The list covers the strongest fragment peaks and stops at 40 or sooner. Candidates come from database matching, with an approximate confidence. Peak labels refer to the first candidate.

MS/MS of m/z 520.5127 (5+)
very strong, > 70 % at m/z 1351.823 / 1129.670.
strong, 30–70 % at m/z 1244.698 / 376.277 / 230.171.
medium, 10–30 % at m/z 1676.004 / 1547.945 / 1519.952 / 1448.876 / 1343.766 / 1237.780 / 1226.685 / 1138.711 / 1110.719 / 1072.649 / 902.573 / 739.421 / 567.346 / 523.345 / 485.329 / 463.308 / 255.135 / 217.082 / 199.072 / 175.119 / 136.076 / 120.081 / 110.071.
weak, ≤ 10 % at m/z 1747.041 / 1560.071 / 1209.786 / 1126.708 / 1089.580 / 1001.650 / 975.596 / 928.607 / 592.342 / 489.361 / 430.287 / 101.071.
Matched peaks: [(101.071, "immonium Q"), (110.071, "immonium H"), (120.081, "immonium F"), (199.072, "int(SE-18)"), (217.082, "int(SE)"), (230.171, "cleaved tag"), (376.277, "y_1"), (523.345, "y_2"), (739.421, "y_4"), (1001.650, "b_5"), (1110.719, "a_6"), (1138.711, "b_6"), (1209.786, "a_7"), (1237.780, "b_7"), (1343.766, "y_10-18"), (1351.823, "b_8"), (1448.876, "b_9"), (1519.952, "a_10"), (1547.945, "b_10"), (1676.004, "b_11"), (1747.041, "b_12")]
Matches: {"ASQK[TMT6plex]K[TMT6plex]HVNPVQALSEFK[TMT6plex]": 0.99}
Share of listed intensity explained: 56%; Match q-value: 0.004; Organism: Homo sapiens; Observed mass: 2597.527 Da; Residues the ladder does not order: A1-K5, S14-E15

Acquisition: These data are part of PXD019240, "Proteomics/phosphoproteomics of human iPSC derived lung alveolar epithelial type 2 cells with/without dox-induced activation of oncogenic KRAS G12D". The sample derives from Homo sapiens. The sample: strain: iPSC line with NKX2-1 GFP and SFTPC tdTomato reporters; material: iPSC-derived alveolar epithelial type 2 cells; genotype: doxycycline-inducible KRAS G12D in AAVS1; extract: whole proteome; tmt mix: doxycycline vs vehicle. The peptides come from proteins digested with trypsin. The peptides were measured on Q Exactive HF-X. Where isotope peaks gave a fragment's charge, it was converted to its singly charged m/z.